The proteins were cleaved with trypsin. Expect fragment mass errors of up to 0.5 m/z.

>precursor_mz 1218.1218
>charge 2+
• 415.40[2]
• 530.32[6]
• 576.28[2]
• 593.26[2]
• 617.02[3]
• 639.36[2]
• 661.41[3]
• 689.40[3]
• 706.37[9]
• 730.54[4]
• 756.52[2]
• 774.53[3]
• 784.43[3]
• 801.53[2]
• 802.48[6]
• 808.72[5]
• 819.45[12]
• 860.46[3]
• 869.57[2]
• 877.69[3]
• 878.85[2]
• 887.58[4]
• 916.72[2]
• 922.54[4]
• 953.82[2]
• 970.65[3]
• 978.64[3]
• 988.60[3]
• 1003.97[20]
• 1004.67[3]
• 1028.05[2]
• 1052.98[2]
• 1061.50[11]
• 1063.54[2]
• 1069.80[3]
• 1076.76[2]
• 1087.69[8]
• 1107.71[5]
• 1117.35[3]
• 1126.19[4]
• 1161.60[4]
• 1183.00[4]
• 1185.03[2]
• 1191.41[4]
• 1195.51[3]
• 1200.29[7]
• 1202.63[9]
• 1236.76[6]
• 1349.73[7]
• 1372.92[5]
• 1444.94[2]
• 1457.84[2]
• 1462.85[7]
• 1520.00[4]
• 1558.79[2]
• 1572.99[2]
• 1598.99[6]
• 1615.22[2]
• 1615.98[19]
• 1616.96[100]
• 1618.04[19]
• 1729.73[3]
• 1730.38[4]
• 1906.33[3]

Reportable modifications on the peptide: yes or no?
Yes, report a heavy SILAC label on K10 and a heavy SILAC label on K20.

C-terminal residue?
K, that is, lysine.

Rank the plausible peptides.
1. IAEDYNIPFK(+8.01)EETFTVDFLK(+8.01)	99%

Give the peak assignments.
1616.96 y13
1003.97 y16^2
1618.04 y13+i
819.45 b7
1061.50 y17^2
706.37 b6
530.32 y4
802.48 b7-NH3
1598.99 y13-H2O
1236.76 y10
1372.92 y11
1107.71 y9
1520.00 y12
730.54 y6
1126.19 y18^2
978.64 y8
877.69 y7
689.40 b6-NH3
801.53 b7-H2O
415.40 y3
1558.79 b13
1457.84 b12
1063.54 b9

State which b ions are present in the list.
b6, b7, b9, b12 and b13.

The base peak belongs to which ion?
That's y13 at m/z 1616.96, in other words the last 13 residues (PFKEETFTVDFLK), charge 1+.

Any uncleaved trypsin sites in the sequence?
None present.

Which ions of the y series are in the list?
y3, y4, y6, y7, y8, y9, y10, y11, y12, y13, y16, y17 and y18.